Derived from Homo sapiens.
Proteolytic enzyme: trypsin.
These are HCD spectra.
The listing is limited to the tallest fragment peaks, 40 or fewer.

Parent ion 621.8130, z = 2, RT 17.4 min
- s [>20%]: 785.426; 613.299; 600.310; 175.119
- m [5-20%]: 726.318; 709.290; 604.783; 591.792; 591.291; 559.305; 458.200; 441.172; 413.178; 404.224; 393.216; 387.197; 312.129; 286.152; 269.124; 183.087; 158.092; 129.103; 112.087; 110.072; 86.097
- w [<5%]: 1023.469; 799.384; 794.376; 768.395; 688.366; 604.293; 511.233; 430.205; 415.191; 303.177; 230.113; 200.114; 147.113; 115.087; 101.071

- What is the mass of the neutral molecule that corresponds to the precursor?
  Neutral mass: 1241.611 Da; formula: (m/z − 1.00728) × 2.

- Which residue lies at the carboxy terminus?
  Arginine (R)

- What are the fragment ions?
  613.299,precursor-NH3^2
785.426,y7
175.119,y1
441.172,b3-NH3
86.097,imm(L/I)
269.124,int. PGN
112.087,imm(R-NH3)
404.224,y3
458.200,b3
393.216,y7^2
726.318,b6
286.152,y2-NH3
158.092,y1-NH3
312.129,b2-NH3
387.197,y3-NH3
709.290,b6-NH3
688.366,y6
200.114,b1
230.113,int. TQ
768.395,y7-NH3
101.071,imm(Q)
303.177,y2
430.205,a3

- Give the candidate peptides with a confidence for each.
    [+43.0058]-REEPGNITQR (99%)

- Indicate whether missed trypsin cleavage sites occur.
  1 missed: after R1.

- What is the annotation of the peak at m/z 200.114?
  Assignment for m/z 200.114: b1, i.e. the first residue (R), charge 1+.

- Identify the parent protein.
  Spectrin alpha chain, erythrocytic 1 (SPTA1, P02549), residues 1047 to 1056.

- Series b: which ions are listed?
  b1, b3 and b6.